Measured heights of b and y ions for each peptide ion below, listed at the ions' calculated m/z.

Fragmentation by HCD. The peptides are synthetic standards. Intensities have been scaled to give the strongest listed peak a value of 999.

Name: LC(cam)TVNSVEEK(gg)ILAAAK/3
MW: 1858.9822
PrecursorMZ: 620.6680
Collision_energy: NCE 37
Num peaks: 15
147.113 959 y(1)
218.150 599 y(2)
274.122 519 b(2)
289.187 719 y(3)
360.224 989 y(4)
473.308 869 y(5)
586.392 719 y(6)
675.313 160 b(6)
693.883 170 y(12)²⁺
828.530 370 y(7)
957.573 410 y(8)
1086.615 999 y(9)
1185.684 190 y(10)
1272.716 310 y(11)
1386.759 190 y(12)

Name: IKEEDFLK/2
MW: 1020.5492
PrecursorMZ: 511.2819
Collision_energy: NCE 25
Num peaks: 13
147.113 154 y(1)
242.186 230 b(2)
260.197 38 y(2)
371.229 38 b(3)
407.265 192 y(3)
454.740 730 y(7)²⁺
522.292 38 y(4)
615.298 115 b(5)
651.335 115 y(5)
762.367 154 b(6)
780.377 999 y(6)
875.451 115 b(7)
908.472 154 y(7)

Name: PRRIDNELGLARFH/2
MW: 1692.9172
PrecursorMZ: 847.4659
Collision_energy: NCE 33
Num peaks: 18
156.077 400 y(1)
254.161 266 b(2)
303.145 200 y(2)
410.262 133 b(3)
523.346 67 b(4)
530.283 100 y(4)
638.373 966 b(5)
696.397 932 b(12)²⁺
700.389 67 y(6)
720.889 466 y(12)²⁺
752.416 133 b(6)
769.931 799 b(13)²⁺
813.473 333 y(7)
881.459 133 b(7)
1056.558 999 y(9)
1171.585 133 y(10)
1284.670 166 y(11)
1440.771 133 y(12)

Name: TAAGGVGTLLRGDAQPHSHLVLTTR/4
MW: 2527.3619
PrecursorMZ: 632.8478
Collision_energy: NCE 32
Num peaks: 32
173.092 420 b(2)
175.119 80 y(1)
244.129 70 b(3)
301.151 10 b(4)
377.214 20 y(3)
420.259 20 y(7)²⁺
463.775 30 y(8)²⁺
490.298 30 y(4)
532.304 10 y(9)²⁺
563.304 30 y(15)³⁺
580.830 180 y(10)²⁺
644.860 10 y(11)²⁺
647.341 10 b(20)³⁺
672.376 30 y(18)³⁺
680.378 130 y(12)²⁺
691.383 270 y(19)³⁺
702.451 40 y(6)
724.406 60 y(20)³⁺
743.413 120 y(21)³⁺
762.421 480 y(22)³⁺
766.402 30 y(14)²⁺
785.424 20 b(24)³⁺
786.100 999 y(23)³⁺
809.779 100 y(24)³⁺
839.510 80 y(7)
845.437 20 b(18)²⁺
926.542 120 y(8)
957.537 10 y(17)²⁺
1008.061 10 y(18)²⁺
1036.572 30 y(19)²⁺
1063.601 20 y(9)
1160.653 30 y(10)

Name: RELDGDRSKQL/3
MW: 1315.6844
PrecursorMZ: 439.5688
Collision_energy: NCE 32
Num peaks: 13
132.102 120 y(1)
260.160 20 y(2)
286.151 80 b(2)
316.198 20 y(5)²⁺
399.235 90 b(3)
402.222 120 y(7)²⁺
421.709 90 b(7)²⁺
465.225 120 b(8)²⁺
514.262 380 b(4)
529.273 999 b(9)²⁺
571.283 40 b(5)
593.302 220 b(10)²⁺
686.310 90 b(6)

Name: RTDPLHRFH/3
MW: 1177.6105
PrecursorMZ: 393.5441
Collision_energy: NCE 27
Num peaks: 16
156.077 120 y(1)
230.127 20 y(3)²⁺
258.156 10 b(2)
298.656 190 y(4)²⁺
303.145 30 y(2)
355.198 50 y(5)²⁺
360.693 20 b(6)²⁺
373.183 999 b(3)
403.725 559 y(6)²⁺
438.744 100 b(7)²⁺
459.246 190 y(3)
470.236 180 b(4)
512.278 40 b(8)²⁺
583.320 80 b(5)
596.305 350 y(4)
709.389 50 y(5)

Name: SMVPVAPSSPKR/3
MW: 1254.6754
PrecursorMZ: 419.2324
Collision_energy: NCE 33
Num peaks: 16
175.119 120 y(1)
200.637 20 y(3)²⁺
219.080 809 b(2)
318.148 40 b(3)
336.195 440 y(6)²⁺
371.714 360 y(7)²⁺
400.267 80 y(3)
421.248 50 y(8)²⁺
469.775 240 y(9)²⁺
487.299 70 y(4)
519.309 20 y(10)²⁺
574.331 150 y(5)
671.383 999 y(6)
742.421 769 y(7)
841.489 190 y(8)
938.542 20 y(9)

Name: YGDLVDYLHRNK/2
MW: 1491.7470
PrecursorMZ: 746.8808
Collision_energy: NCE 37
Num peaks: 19
147.113 40 y(1)
221.092 100 b(2)
261.156 30 y(2)
336.119 999 b(3)
415.735 20 y(6)²⁺
417.257 140 y(3)
449.203 60 b(4)
473.249 10 y(7)²⁺
522.783 20 y(8)²⁺
554.316 240 y(4)
579.325 20 y(9)²⁺
663.298 20 b(6)
667.400 140 y(5)
830.463 400 y(6)
945.490 480 y(7)
1044.558 240 y(8)
1157.643 50 y(9)
1272.670 20 y(10)
1329.691 40 y(11)

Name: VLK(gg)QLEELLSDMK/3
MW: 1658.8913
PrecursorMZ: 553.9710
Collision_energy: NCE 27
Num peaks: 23
147.113 60 y(1)
213.160 280 b(2)
278.153 370 y(2)
292.182 70 b(4)²⁺
297.152 70 y(5)²⁺
353.694 70 y(6)²⁺
393.180 150 y(3)
413.245 100 b(6)²⁺
455.298 120 b(3)
477.766 110 b(7)²⁺
480.212 849 y(4)
583.356 150 b(4)
593.296 999 y(5)
696.440 220 b(5)
706.380 689 y(6)
724.377 759 y(11)²⁺
780.919 170 y(12)²⁺
825.483 200 b(6)
835.423 929 y(7)
954.525 360 b(7)
964.466 280 y(8)
1067.609 140 b(8)
1077.550 120 y(9)

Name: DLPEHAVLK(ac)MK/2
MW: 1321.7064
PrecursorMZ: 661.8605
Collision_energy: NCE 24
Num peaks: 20
147.113 20 y(1)
229.118 20 b(2)
278.153 30 y(2)
434.757 60 y(7)²⁺
448.259 30 y(3)
523.287 20 b(9)²⁺
547.805 999 y(9)²⁺
561.343 30 y(4)
592.273 20 b(5)
604.347 200 y(10)²⁺
660.411 30 y(5)
663.310 20 b(6)
731.448 60 y(6)
762.378 20 b(7)
868.507 50 y(7)
875.462 20 b(8)
997.550 20 y(8)
1045.568 30 b(9)
1094.603 60 y(9)
1176.608 20 b(10)